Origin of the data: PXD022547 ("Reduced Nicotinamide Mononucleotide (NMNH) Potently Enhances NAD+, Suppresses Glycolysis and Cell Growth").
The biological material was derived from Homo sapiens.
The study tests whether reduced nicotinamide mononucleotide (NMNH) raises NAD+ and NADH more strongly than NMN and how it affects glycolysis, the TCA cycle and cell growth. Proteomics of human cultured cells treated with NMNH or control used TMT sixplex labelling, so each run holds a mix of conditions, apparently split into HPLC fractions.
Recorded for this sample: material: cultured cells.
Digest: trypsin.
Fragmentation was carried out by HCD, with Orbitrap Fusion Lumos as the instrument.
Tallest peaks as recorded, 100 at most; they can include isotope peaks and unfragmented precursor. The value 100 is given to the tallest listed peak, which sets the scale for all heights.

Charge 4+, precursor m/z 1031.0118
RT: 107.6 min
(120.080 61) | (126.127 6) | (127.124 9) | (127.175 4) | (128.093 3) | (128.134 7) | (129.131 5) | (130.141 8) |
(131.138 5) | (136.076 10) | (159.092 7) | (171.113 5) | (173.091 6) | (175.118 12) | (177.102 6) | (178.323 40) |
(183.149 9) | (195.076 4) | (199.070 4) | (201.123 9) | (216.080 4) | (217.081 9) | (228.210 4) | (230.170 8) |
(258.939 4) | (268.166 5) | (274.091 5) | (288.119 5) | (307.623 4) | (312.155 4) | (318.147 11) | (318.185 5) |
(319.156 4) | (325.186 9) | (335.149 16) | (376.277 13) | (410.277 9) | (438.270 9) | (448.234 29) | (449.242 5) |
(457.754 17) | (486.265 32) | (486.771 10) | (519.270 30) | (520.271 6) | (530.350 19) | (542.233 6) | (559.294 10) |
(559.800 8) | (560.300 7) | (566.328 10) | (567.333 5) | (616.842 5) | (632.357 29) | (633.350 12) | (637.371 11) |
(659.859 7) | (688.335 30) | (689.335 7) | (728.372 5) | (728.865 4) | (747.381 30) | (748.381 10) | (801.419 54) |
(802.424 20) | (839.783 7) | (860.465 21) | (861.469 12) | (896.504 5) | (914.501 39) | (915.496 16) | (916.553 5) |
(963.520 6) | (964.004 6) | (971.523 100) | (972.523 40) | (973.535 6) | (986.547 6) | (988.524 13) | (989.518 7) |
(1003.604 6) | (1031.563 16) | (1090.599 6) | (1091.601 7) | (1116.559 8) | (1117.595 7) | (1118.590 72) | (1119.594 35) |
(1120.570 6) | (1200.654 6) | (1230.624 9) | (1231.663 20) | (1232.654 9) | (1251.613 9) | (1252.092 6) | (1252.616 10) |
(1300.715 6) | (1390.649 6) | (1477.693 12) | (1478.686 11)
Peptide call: [+229.1629]-VDDEILGFISEATPLGGIQAASTESC[+57.0215]NQQLDLALC[+57.0215]R
Estimated probability: 0.99
PTMs: a TMT 6/10/11-plex tag on the N-terminus, carbamidomethylation on C26 and carbamidomethylation on C35
Chemical formula: C172[13C]4H287N46[15N]O62S2
Calculated monoisotopic mass: 4120.0296 Da
Precursor error: -2.8 ppm
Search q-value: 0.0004
Organism: Homo sapiens
Precursor neutral mass: 4120.018 Da
Order not shown by the fragments: V1-D3, I9-T13, P14-E24, N27-Q28
Labelled peaks:
* 120.080 = immonium F
* 126.127 = tag reporter
* 127.124 = tag reporter
* 128.134 = tag reporter
* 129.131 = tag reporter
* 130.141 = tag reporter
* 131.138 = tag reporter
* 171.113 = LG internal
* 173.091 = AT internal
* 175.118 = y1
* 199.070 = SE-H2O internal
* 201.123 = IS internal
* 217.081 = SE internal
* 230.170 = tag ion
* 268.166 = PLG internal
* 288.119 = SEA internal
* 325.186 = PLGG internal
* 335.149 = y2
* 438.270 = PLGGI internal
* 448.234 = y3
* 449.242 = y3 M+1
* 519.270 = y4
* 520.271 = y4 M+1
* 559.294 = b3
* 560.300 = b3 M+1
* 566.328 = PLGGIQ internal
* 567.333 = PLGGIQ internal M+1
* 632.357 = y5
* 688.335 = b4
* 689.335 = b4 M+1
* 747.381 = y6
* 748.381 = y6 M+1
* 801.419 = b5
* 802.424 = b5 M+1
* 860.465 = y7
* 861.469 = y7 M+1
* 914.501 = b6
* 915.496 = b6 M+1
* 971.523 = b7
* 972.523 = b7 M+1
* 988.524 = y8
* 1090.599 = a8
* 1091.601 = a8 M+1
* 1118.590 = b8
* 1119.594 = b8 M+1
* 1230.624 = y10
* 1251.613 = y23 2+
* 1390.649 = y11
* 1477.693 = y12
* 1478.686 = y12 M+1